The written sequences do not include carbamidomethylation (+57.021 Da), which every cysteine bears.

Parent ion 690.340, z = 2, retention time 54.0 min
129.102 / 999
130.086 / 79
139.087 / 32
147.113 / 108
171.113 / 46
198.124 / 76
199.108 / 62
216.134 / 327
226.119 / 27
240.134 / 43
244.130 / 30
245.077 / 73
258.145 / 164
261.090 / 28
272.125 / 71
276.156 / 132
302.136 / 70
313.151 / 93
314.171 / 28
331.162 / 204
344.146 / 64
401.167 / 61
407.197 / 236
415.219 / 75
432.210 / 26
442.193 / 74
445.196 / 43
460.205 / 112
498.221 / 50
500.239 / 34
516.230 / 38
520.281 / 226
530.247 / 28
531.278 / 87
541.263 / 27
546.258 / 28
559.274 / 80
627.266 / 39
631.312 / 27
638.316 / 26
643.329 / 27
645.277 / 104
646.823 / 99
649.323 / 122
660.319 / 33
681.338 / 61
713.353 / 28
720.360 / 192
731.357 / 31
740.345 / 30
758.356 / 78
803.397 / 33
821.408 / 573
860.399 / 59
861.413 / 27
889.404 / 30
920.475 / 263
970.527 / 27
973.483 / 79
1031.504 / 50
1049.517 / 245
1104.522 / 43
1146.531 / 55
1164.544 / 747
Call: SKDEVTAELMEK (very high)
Chemical formula: C57H98N14O23S
Explained intensity: 88%
Bonds covered: 11 of 11
Protein's organism: Mycobacterium tuberculosis
Residues the ladder does not order: none
Fragment annotation:
mz,ion
147.113,y1
276.156,y2
407.197,y3
520.281,y4
649.323,y5
720.360,y6
821.408,y7
920.475,y8
1049.517,y9
1164.544,y10
646.823,y11 2+
216.134,b2
331.162,b3
460.205,b4
559.274,b5
660.319,b6
731.357,b7
860.399,b8
973.483,b9
1104.522,b10
129.102,y1-H2O
130.086,y1-NH3
258.145,y2-H2O
631.312,y5-H2O
803.397,y7-H2O
1031.504,y9-H2O
1146.531,y10-H2O
638.316,y11-NH3 2+
198.124,b2-H2O
199.108,b2-NH3
313.151,b3-H2O
442.193,b4-H2O
541.263,b5-H2O
713.353,b7-H2O
432.210,a4
531.278,a5
681.338,precursor-H2O 2+
244.130,internal KD
245.077,internal DE
261.090,internal ME
302.136,internal TAE
314.171,internal AEL
344.146,internal DEV
415.219,internal TAEL
445.196,internal DEVT

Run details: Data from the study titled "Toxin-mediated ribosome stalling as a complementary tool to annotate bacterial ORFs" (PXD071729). Source species: Mycobacterium tuberculosis H37Rv. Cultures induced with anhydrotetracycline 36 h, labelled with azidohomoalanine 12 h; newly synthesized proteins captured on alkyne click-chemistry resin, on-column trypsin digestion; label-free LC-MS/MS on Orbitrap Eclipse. Protein cleavage by trypsin. What were the spectra measured on? Orbitrap Eclipse.